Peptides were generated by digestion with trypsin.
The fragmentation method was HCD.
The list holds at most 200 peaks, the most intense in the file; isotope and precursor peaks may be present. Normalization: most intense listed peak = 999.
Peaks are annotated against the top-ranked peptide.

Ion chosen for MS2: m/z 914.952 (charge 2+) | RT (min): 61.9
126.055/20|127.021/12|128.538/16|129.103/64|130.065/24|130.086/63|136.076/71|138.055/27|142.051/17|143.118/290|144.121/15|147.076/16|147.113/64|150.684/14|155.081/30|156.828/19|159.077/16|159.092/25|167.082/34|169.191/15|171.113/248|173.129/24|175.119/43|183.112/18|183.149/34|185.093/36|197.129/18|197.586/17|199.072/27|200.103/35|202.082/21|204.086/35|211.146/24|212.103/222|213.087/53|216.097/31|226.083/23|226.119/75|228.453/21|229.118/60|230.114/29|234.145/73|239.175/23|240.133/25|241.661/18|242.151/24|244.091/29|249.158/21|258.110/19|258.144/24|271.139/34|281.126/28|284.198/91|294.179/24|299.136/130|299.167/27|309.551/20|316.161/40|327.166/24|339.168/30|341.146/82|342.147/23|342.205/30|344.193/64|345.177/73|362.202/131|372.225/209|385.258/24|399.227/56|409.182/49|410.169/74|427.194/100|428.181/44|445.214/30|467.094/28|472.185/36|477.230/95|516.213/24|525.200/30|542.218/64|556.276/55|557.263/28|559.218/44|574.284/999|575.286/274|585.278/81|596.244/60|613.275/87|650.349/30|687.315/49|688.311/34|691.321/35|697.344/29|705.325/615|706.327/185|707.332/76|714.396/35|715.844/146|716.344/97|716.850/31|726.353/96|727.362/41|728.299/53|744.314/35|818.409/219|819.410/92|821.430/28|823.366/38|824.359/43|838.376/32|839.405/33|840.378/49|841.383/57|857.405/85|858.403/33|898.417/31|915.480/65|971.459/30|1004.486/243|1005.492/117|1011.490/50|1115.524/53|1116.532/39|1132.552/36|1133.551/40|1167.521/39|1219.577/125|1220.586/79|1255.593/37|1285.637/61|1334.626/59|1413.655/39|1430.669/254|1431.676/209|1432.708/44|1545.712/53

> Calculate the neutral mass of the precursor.
The value is 1827.889 Da, the product of (m/z − 1.00728) and 2.

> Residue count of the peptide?
It contains 16 residues.

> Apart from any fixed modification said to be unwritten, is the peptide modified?
No reportable modification.

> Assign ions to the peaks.
m/z 147.113: y1
m/z 234.145: y2
m/z 362.202: y3
m/z 477.230: y4
m/z 574.284: y5
m/z 705.325: y6
m/z 818.409: y7
m/z 1004.486: y8
m/z 1132.552: y9
m/z 1219.577: y10
m/z 1430.669: y12
m/z 715.844: y12++
m/z 1545.712: y13
m/z 171.113: b2
m/z 284.198: b3
m/z 399.227: b4
m/z 697.344: b7
m/z 1011.490: b9
m/z 129.103: y1-H2O
m/z 130.086: y1-NH3
m/z 344.193: y3-H2O
m/z 345.177: y3-NH3
m/z 556.276: y5-H2O
m/z 557.263: y5-NH3
m/z 687.315: y6-H2O
m/z 1115.524: y9-NH3
m/z 1413.655: y12-NH3
m/z 143.118: a2
m/z 185.093: int(DP-CO)
m/z 202.082: int(NS)
m/z 212.103: int(PN)
m/z 213.087: int(DP)
m/z 216.097: int(SQ)
m/z 229.118: int(LD)
m/z 244.091: int(DQ)
m/z 281.126: int(PNS-H2O)
m/z 299.136: int(PNS)
m/z 341.146: int(PDQ)
m/z 342.205: int(LLD)
m/z 427.194: int(PNSQ)
m/z 428.181: int(PDQS)
m/z 472.185: int(MPDQ)
m/z 613.275: int(PNSQW)
m/z 726.353: int(PNSQWI)
m/z 159.092: imm W
m/z 144.121: a2 isotope
m/z 342.147: int(PDQ) isotope
m/z 575.286: y5 isotope
m/z 706.327: y6 isotope
m/z 707.332: y6 2nd isotope
m/z 716.344: y12++ isotope
m/z 716.850: y12++ 2nd isotope
m/z 727.362: int(PNSQWI) isotope
m/z 819.410: y7 isotope
m/z 1005.492: y8 isotope
m/z 1116.532: y9-NH3 isotope
m/z 1133.551: y9 isotope
m/z 1220.586: y10 isotope
m/z 1431.676: y12 isotope

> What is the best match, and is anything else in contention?
1. GLLDPNSQWIMPDQSK, very strong, 99%

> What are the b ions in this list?
b2, b3, b4, b7 and b9.